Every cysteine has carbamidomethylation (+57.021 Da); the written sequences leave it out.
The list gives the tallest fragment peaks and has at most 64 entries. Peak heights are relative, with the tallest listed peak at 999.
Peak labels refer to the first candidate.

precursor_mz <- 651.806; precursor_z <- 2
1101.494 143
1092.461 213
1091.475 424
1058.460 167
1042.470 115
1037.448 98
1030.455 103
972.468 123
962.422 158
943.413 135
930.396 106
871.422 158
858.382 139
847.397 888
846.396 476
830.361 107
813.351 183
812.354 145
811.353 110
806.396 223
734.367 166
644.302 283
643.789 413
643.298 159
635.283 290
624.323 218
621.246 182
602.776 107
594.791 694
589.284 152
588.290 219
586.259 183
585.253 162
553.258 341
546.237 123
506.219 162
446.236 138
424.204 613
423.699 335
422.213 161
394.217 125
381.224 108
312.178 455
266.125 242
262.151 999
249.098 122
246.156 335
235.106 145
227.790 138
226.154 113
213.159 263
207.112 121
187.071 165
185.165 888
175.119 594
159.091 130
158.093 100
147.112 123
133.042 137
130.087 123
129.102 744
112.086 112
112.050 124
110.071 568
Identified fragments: y1 175.119 | y2 262.151 | y4 506.219 | y5 621.246 | y7 846.396 | y7(2+) 423.699 | b2 213.159 | y1-NH3 158.093 | y8-H2O 943.413 | a2 185.165 | parent-NH3(2+) 643.298 | int PKDED 585.253 | immonium R-NH3 112.086
Best hit: VIEDPKDEDSR
Probability: 90%
Competing matches: none in contention
Modified residues: none
Elemental formula: C53H87N15O23
Monoisotopic mass: 1301.6099 Da
Cleavages seen: 6 of 10
Protein's organism: Mus musculus
Residues the ladder does not order: V1-I2, E3-D4, P5-K6, E8-D9

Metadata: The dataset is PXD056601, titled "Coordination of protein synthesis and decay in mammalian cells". Species: Mus musculus. Proteolytic enzyme: trypsin. Mass spectrometer Orbitrap Exploris 480, fragmentation HCD.